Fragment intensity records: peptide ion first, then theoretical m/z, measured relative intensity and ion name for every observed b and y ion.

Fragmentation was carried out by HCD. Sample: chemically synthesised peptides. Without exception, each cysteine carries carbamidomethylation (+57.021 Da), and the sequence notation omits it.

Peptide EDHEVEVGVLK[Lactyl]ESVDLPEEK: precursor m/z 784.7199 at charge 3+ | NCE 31
(147.1128 449) [y1]
(203.1026 11) [y3++]
(245.0768 133) [b2]
(276.1554 199) [y2]
(382.1357 51) [b3]
(415.2187 88) [y7++]
(497.7274 67) [b9++]
(502.2508 1000) [y4]
(511.1783 52) [b4]
(554.2695 58) [b10++]
(610.2467 96) [b5]
(615.3348 245) [y5]
(623.3141 170) [y10++]
(730.3618 323) [y6]
(739.2893 261) [b6]
(807.4352 83) [y14++]
(829.4302 168) [y7]
(838.3577 158) [b7]
(895.3792 270) [b8]
(916.4622 315) [y8]
(921.4908 20) [y16++]
(986.0121 39) [y17++]
(994.4476 369) [b9]
(1045.5048 323) [y9]
(1103.5236 86) [b19++]
(1107.5317 138) [b10]
(1436.6903 15) [b12]
(1737.8177 20) [b15]

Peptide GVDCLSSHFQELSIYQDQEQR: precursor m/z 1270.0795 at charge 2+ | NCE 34
(157.0972 169) [b2]
(175.1190 446) [y1]
(272.1241 96) [b3]
(303.1775 511) [y2]
(545.2388 116) [b5]
(560.2787 1000) [y4]
(675.3057 341) [y5]
(803.3642 211) [y6]
(856.3618 467) [b8]
(910.9318 167) [y14++]
(966.4276 943) [y7]
(1003.4302 247) [b9]
(1079.5116 256) [y8]
(1131.4888 201) [b10]
(1134.5211 165) [y18++]
(1166.5437 916) [y9]
(1260.5314 173) [b11]
(1279.6277 717) [y10]
(1373.6155 146) [b12]
(1408.6703 516) [y11]
(1536.7289 326) [y12]
(1683.7972 681) [y13]
(1820.8562 220) [y14]

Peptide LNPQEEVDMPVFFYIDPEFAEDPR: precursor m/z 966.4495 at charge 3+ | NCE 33
(175.1190 62) [y1]
(228.1343 24) [b2]
(272.1717 1000) [y2]
(294.1428 56) [y5++]
(387.1987 11) [y3]
(480.7247 13) [y8++]
(582.2882 21) [b5]
(587.2784 37) [y5]
(711.3308 24) [b6]
(734.3468 49) [y6]
(810.3992 36) [b7]
(863.3893 13) [y7]
(925.4261 62) [b8]
(960.4421 461) [y8]
(1056.4667 121) [b9]
(1075.4691 159) [y9]
(1188.5531 95) [y10]
(1252.5878 55) [b11]
(1351.6165 49) [y11]
(1399.6562 25) [b12]

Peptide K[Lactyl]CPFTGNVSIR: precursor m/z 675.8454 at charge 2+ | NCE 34
(175.1190 98) [y1]
(288.2030 20) [y2]
(375.2350 33) [y3]
(474.3035 11) [y4]
(495.7720 65) [y9++]
(588.3464 13) [y5]
(645.3679 91) [y6]
(746.4155 164) [y7]
(893.4839 90) [y8]
(990.5367 1000) [y9]

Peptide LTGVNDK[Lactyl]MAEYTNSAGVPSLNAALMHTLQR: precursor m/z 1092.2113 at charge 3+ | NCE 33
(175.1190 80) [y1]
(215.1390 68) [b2]
(272.1605 39) [b3]
(303.1775 21) [y2]
(371.2289 22) [b4]
(416.2616 37) [y3]
(485.2686 28) [y8++]
(485.2718 28) [b5]
(517.3093 72) [y4]
(577.8086 35) [y10++]
(600.2988 20) [b6]
(634.3506 18) [y11++]
(654.3682 131) [y5]
(677.8666 35) [y12++]
(698.3267 20) [b12++]
(726.3930 307) [y13++]
(775.9272 19) [y14++]
(785.4087 148) [y6]
(798.8641 26) [b14++]
(800.4149 24) [b7]
(804.4379 16) [y15++]
(839.9565 18) [y16++]
(898.4927 136) [y7]
(931.4553 33) [b8]
(969.5298 151) [y8]
(1002.4924 25) [b9]
(1040.5670 107) [y9]
(1072.5494 28) [y20++]
(1131.5350 39) [b10]
(1137.0708 31) [y21++]
(1154.6099 177) [y10]
(1238.1096 20) [y23++]
(1267.6940 61) [y11]
(1294.5984 27) [b11]
(1354.7260 44) [y12]
(1451.7787 1000) [y13]
(1550.8472 23) [y14]
(1607.8687 74) [y15]

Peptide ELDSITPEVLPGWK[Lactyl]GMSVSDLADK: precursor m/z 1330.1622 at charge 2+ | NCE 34
(147.1128 43) [y1]
(243.1339 102) [b2]
(262.1397 125) [y2]
(333.1768 142) [y3]
(358.1609 112) [b3]
(445.1929 180) [b4]
(446.2609 138) [y4]
(558.2770 47) [b5]
(561.2878 45) [y5]
(648.3199 202) [y6]
(659.3246 173) [b6]
(781.8796 81) [y14++]
(834.4203 242) [y8]
(965.4608 97) [y9]
(984.4884 76) [b9]
(1022.4823 430) [y10]
(1222.5984 165) [y11]
(1408.6777 94) [y12]
(1465.6991 86) [y13]
(1562.7520 1000) [y14]
(1675.8359 123) [y15]

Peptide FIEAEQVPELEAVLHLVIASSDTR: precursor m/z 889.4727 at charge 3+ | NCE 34
(175.1190 266) [y1]
(261.1598 565) [b2]
(276.1666 1000) [y2]
(390.2024 302) [b3]
(461.2395 114) [b4]
(565.2576 141) [y5]
(590.2820 91) [b5]
(636.2947 281) [y6]
(718.3406 39) [b6]
(749.3788 298) [y7]
(755.9149 39) [y14++]
(812.4568 44) [y15++]
(817.4091 30) [b7]
(848.4472 468) [y8]
(925.5045 563) [y17++]
(961.5313 420) [y9]
(975.0388 57) [y18++]
(1098.5902 689) [y10]
(1211.6743 575) [y11]
(1310.7427 233) [y12]
(1381.7798 281) [y13]
(1510.8224 109) [y14]
(1623.9065 41) [y15]
(1850.0018 269) [y17]

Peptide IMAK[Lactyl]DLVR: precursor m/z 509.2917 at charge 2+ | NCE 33
(175.1190 864) [y1]
(245.1318 135) [b2]
(387.2714 66) [y3]
(502.2984 222) [y4]
(702.4145 156) [y5]
(773.4516 1000) [y6]
(904.4921 488) [y7]